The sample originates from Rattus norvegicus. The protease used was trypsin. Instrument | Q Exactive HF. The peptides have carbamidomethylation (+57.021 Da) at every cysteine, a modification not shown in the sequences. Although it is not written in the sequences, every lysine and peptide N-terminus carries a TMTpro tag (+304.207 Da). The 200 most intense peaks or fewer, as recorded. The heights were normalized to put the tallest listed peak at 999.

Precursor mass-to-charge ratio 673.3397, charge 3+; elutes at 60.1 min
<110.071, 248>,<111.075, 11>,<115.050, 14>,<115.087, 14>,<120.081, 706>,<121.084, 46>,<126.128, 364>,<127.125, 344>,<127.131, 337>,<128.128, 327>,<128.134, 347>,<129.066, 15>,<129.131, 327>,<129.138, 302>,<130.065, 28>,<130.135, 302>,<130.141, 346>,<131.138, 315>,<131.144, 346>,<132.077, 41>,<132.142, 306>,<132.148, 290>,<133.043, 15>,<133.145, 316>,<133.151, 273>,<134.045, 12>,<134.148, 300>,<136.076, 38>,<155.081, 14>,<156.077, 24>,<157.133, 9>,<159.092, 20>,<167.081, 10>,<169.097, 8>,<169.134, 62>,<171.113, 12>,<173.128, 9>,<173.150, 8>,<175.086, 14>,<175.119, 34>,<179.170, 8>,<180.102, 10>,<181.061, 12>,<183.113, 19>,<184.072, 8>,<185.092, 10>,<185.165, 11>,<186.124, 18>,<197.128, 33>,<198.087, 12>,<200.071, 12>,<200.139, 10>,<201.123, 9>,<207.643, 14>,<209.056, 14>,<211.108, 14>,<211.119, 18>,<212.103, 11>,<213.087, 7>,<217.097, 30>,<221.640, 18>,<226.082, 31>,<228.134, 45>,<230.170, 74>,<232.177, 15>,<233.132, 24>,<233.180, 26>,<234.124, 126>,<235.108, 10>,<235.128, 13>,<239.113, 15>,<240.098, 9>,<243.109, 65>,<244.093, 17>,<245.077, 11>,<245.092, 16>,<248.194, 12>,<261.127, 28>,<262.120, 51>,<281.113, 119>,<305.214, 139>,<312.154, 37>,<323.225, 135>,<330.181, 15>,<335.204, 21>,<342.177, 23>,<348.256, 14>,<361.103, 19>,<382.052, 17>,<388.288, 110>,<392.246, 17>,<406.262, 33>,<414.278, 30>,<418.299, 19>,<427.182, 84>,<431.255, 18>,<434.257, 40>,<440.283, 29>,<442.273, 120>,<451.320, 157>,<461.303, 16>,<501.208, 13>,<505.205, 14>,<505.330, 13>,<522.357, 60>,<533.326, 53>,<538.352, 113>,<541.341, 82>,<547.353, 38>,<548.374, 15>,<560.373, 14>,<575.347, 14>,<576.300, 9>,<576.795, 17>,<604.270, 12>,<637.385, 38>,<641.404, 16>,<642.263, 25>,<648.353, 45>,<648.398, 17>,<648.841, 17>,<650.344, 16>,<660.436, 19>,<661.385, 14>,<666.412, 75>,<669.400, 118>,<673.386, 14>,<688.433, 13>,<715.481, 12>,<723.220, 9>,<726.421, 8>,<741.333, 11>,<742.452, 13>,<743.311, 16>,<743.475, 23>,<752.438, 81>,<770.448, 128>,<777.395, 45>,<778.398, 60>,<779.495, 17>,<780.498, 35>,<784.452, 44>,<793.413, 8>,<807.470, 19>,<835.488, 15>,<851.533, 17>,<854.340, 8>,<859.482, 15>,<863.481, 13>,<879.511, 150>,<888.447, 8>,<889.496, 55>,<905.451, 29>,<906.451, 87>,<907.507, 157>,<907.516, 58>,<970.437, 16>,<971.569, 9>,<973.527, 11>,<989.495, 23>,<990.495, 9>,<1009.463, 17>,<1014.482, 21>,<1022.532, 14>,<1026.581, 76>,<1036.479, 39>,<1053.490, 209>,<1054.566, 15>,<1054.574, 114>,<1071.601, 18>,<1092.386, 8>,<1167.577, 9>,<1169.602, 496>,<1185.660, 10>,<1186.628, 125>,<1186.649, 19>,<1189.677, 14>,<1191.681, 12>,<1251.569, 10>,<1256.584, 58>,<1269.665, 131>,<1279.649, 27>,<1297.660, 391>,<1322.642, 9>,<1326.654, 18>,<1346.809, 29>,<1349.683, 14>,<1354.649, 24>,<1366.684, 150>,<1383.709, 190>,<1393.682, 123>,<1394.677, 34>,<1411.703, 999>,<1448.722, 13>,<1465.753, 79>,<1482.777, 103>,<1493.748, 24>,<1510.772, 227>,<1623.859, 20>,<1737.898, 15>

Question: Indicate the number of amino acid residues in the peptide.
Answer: It contains 14 residues.

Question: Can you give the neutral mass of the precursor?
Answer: (m/z − 1.00728) × 3 = 2016.997 Da.

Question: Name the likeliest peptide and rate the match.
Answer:
#1 HVQTHFDQNVLNFD, very high

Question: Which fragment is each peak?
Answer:
b9: 1411.703
imm F: 120.081
b7: 1169.602
b8: 1297.660
reporter ion: 126.128
reporter ion: 128.134
reporter ion: 131.144
reporter ion: 130.141
reporter ion: 127.125
reporter ion: 127.131
reporter ion: 129.131
reporter ion: 128.128
reporter ion: 133.145
reporter ion: 131.138
reporter ion: 132.142
reporter ion: 129.138
reporter ion: 130.135
reporter ion: 134.148
reporter ion: 132.148
reporter ion: 133.151
imm H: 110.071
b10: 1510.772
a9: 1383.709
b5: 907.507
a5: 879.511
cleaved tag: 305.214
a8: 1269.665
b4: 770.448
int(NF-CO): 234.124
b9-H2O: 1393.682
b1: 442.273
y2: 281.113
b3: 669.400
b6: 1054.574
a10: 1482.777
b2: 541.341
b4-H2O: 752.438
a6: 1026.581
int(QN): 243.109
b5-H2O: 889.496
int(NF): 262.120
imm F 13C: 121.084
int(VQ): 228.134
b9-H2O 13C: 1394.677
a1: 414.278
b8-H2O: 1279.649
b10-NH3: 1493.748
int(QNV): 342.177
b3++: 335.204
b11: 1623.859
int(TH-CO): 211.119
b1++: 221.640
b7-NH3++: 576.795
int(DQ): 244.093
a3: 641.404
int(TH): 239.113
b12: 1737.898
int(FDQN): 505.205
int(NF-CO) 13C: 235.128
int(THFD): 501.208
a4: 742.452
imm H 13C: 111.075
int(VQ-CO): 200.139
b7-H2O++: 576.300